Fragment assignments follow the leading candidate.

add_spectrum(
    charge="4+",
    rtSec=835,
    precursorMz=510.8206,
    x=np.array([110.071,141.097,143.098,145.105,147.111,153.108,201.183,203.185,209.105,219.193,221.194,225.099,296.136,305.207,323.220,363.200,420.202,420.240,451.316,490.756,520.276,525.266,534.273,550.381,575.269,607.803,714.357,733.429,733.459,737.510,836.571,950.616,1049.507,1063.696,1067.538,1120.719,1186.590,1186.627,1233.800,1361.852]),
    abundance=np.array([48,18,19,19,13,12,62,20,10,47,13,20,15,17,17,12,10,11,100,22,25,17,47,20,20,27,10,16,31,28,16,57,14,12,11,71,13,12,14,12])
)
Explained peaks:
y1: 451.32
b5: 1120.72
b3: 950.62
b1: 737.51
y2: 550.38
whole tag: 305.21
b2: 836.57
b6: 1233.80
b7: 1361.85
b4: 1063.70
Sequence: (+304.21)-K(+304.21)VNLGIQEVK(+304.21)
Match confidence: secure, 99%
Alternatives: nothing close
Monoisotopic mass: 2039.2871 Da; Mass error: -16.5 ppm; Bonds covered: 9 of 9; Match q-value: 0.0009

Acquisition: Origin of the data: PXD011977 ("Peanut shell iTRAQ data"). Organism(s): Arachis hypogaea. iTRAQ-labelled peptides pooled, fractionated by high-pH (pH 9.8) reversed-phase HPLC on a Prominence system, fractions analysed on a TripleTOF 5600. Experimental condition: run type: fraction series; material: shell; extract: high-pH reversed-phase peptide fraction; itraq channels: mixed treatment conditions. The digestion used trypsin. Acquisition was done on TripleTOF 5600.